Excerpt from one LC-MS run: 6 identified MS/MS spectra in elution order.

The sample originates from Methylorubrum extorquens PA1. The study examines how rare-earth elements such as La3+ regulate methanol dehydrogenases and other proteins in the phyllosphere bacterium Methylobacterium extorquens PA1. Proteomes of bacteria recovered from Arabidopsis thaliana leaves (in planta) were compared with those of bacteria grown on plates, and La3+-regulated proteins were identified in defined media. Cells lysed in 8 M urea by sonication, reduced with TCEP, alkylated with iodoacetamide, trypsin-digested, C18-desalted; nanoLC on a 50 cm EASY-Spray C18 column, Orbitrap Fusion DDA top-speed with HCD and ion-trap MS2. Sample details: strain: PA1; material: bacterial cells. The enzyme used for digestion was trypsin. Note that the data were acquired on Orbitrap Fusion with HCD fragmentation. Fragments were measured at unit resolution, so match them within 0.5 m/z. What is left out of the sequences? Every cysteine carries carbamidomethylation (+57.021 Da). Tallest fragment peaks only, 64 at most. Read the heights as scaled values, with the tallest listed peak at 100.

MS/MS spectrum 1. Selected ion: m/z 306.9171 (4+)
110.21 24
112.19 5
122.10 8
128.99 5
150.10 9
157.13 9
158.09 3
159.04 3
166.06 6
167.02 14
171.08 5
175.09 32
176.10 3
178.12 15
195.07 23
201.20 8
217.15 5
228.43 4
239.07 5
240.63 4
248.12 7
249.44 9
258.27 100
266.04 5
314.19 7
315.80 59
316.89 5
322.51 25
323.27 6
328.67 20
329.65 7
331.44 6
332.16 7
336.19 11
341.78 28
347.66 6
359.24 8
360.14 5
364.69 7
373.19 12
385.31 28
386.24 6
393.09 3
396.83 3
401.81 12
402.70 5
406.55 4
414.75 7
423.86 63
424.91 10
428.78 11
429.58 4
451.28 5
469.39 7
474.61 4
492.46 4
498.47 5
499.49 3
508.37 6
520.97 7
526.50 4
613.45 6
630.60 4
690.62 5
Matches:
- LAGHTDDLARR: confident, 99%
Formula: C50H85N19O17
Calculated mass: 1223.6371 Da
Matched intensity: 48%
Cleavages seen: 6 of 10
Protein: Hsp70 family protein (KEC54_01130, A0AAX3WI03)
Position in protein: 336-346
Order not shown by the fragments: L1-G3, L8-R10
Peak labels: {"110.21": "H immonium", "157.13": "a2 or y1-H2O", "175.09": "y1", "249.44": "y6³⁺", "258.27": "y4²⁺", "315.80": "y5²⁺", "328.67": "y8³⁺", "373.19": "y6²⁺", "385.31": "y3-NH3", "386.24": "y3-NH3 M+1", "423.86": "y7²⁺"}

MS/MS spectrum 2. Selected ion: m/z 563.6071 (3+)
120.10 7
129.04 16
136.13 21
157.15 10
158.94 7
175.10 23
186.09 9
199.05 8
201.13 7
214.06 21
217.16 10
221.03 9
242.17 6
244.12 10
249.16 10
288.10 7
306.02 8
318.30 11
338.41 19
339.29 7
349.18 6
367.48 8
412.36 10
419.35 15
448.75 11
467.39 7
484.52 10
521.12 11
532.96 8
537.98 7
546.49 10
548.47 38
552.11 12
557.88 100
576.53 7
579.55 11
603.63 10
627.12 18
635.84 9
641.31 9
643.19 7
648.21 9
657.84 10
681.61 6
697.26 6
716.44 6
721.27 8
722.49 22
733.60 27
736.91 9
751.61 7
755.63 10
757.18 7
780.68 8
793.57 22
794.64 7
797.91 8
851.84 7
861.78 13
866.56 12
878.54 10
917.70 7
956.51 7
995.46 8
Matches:
- ESGRYEAYGKEMLR: confident, 99%
Formula: C72H113N21O24S
Calculated mass: 1687.7988 Da
Matched intensity: 49%
Cleavages seen: 8 of 13
Protein: Proline--tRNA ligase (proS, A9W1L5)
Position in protein: 82-95
Order not shown by the fragments: G3-E6, G9-K10, M12-L13
Peak labels: {"136.13": "Y immonium", "175.10": "y1", "217.16": "b2", "367.48": "y6²⁺", "412.36": "b4-H2O", "419.35": "y3", "448.75": "y7²⁺", "484.52": "y8²⁺", "548.47": "y4", "557.88": "parent-H2O³⁺", "576.53": "b5-NH3", "627.12": "b11-H2O²⁺", "635.84": "b11²⁺", "716.44": "y6-NH3", "722.49": "b6", "733.60": "y6", "736.91": "y12²⁺", "780.68": "y13²⁺", "793.57": "b7", "794.64": "b7 M+1", "956.51": "b8"}

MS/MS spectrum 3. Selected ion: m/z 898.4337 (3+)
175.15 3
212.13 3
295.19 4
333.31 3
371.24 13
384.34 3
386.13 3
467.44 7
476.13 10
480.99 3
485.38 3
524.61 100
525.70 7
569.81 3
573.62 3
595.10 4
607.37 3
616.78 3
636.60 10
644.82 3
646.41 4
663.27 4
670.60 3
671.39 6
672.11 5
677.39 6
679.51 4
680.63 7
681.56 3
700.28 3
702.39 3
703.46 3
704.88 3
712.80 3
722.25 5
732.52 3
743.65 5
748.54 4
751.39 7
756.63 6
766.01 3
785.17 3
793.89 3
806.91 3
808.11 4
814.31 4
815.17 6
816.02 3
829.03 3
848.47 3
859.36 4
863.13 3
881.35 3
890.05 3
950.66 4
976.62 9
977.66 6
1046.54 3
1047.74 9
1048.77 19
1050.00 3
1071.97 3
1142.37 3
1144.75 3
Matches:
- KGMADDETQPNTATSVPPVGPNDPVR: probable, 90%
Formula: C112H181N33O42S
Calculated mass: 2692.2763 Da
Matched intensity: 42%
Cleavages seen: 5 of 25
Protein: Sec-independent protein translocase protein TatA (tatA, A9W7L6)
Position in protein: 41-66
Order not shown by the fragments: K1-T8, P10-V16, P18-V25
Peak labels: {"175.15": "y1", "371.24": "y3 or b4-NH3", "476.13": "y9²⁺", "485.38": "b5-H2O", "524.61": "y10²⁺", "679.51": "y6-H2O", "848.47": "b8", "950.66": "y9", "976.62": "b9", "977.66": "b9 M+1", "1047.74": "y10 or b21²⁺"}

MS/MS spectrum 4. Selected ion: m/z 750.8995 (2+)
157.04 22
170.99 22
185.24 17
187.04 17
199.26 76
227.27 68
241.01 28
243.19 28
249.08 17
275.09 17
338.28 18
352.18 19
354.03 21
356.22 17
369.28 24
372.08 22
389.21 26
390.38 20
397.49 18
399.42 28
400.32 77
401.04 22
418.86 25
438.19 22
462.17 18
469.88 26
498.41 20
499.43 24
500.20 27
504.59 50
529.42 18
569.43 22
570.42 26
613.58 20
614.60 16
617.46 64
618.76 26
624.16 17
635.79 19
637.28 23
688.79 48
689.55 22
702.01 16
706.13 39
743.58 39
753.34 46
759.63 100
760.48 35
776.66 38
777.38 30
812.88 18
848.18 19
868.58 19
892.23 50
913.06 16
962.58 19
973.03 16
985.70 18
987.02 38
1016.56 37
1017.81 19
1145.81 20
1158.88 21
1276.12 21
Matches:
- LLEEQEAALDTLR: confident, 99%
Formula: C64H109N17O24
Calculated mass: 1499.7831 Da
Matched intensity: 32%
Cleavages seen: 9 of 12
Protein: Type II toxin-antitoxin system ParD family antitoxin (KEC54_08755, A0AAX3WN19)
Position in protein: 39-51
Order not shown by the fragments: T11-R13
Peak labels: {"199.26": "a2", "227.27": "b2", "338.28": "b3-H2O", "356.22": "b3", "389.21": "y3", "504.59": "y4", "613.58": "b5", "617.46": "y5", "688.79": "y6", "759.63": "y7", "760.48": "y7 M+1", "1016.56": "y9", "1145.81": "y10"}

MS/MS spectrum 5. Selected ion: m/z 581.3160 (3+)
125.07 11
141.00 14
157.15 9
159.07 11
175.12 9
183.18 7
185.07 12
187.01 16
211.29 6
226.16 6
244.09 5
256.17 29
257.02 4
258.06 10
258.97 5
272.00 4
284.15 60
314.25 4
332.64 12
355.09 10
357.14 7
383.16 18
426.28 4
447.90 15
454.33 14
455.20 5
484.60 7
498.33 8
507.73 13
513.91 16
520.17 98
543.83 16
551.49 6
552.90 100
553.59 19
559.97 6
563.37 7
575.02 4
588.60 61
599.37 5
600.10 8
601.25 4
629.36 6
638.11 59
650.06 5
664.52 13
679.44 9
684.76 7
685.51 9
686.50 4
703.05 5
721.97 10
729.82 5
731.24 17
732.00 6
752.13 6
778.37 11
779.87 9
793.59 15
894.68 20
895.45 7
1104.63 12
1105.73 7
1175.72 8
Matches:
- IAPWVAPLTETMKER: confident, 99%
Formula: C79H128N20O22S
Calculated mass: 1740.9233 Da
Matched intensity: 54%
Cleavages seen: 10 of 14
Order not shown by the fragments: I1-A2, P7-L8, M12-E14
Peak labels: {"157.15": "a2 or y1-H2O", "159.07": "W immonium", "175.12": "y1", "185.07": "b2", "447.90": "y7²⁺", "520.17": "y13³⁺", "543.83": "y14³⁺ or y9-H2O²⁺", "552.90": "y9²⁺", "563.37": "y4", "588.60": "y10²⁺", "638.11": "y11²⁺", "664.52": "y5", "721.97": "y12-H2O²⁺", "731.24": "y12²⁺", "779.87": "y13²⁺", "793.59": "y6", "894.68": "y7", "1104.63": "y9", "1105.73": "y9 M+1", "1175.72": "y10"}

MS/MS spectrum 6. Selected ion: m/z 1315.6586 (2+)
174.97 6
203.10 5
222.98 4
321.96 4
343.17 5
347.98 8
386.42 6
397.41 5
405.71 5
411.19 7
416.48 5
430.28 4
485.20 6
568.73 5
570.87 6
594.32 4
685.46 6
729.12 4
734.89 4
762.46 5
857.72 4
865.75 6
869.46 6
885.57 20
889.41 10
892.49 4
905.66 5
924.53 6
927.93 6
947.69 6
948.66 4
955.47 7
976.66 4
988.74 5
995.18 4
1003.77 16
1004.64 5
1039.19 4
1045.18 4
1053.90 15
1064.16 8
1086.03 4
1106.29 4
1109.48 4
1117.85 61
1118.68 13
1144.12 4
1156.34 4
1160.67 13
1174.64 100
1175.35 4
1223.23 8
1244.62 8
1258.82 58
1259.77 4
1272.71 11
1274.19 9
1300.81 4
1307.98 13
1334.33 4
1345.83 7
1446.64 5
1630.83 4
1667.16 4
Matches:
- RADAAAESLPSTDAVLDGQHVELPAP: probable, 90%
Formula: C112H180N32O41
Calculated mass: 2629.2984 Da
Matched intensity: 24%
Cleavages seen: 9 of 25
Protein: Threonine--tRNA ligase (thrS, A0A2N9AS65)
Position in protein: 650-675
Order not shown by the fragments: R1-D3, A6-E7, S8-L9, P10-D13, A14-D17, G18-Q19, V21-E22, L23-P26
Peak labels: {"343.17": "b3", "386.42": "a4", "485.20": "b5", "685.46": "b7", "762.46": "y7", "885.57": "b9", "947.69": "y9", "948.66": "y9 M+1", "1003.77": "b20²⁺", "1117.85": "b22²⁺", "1345.83": "y13", "1630.83": "y16-H2O"}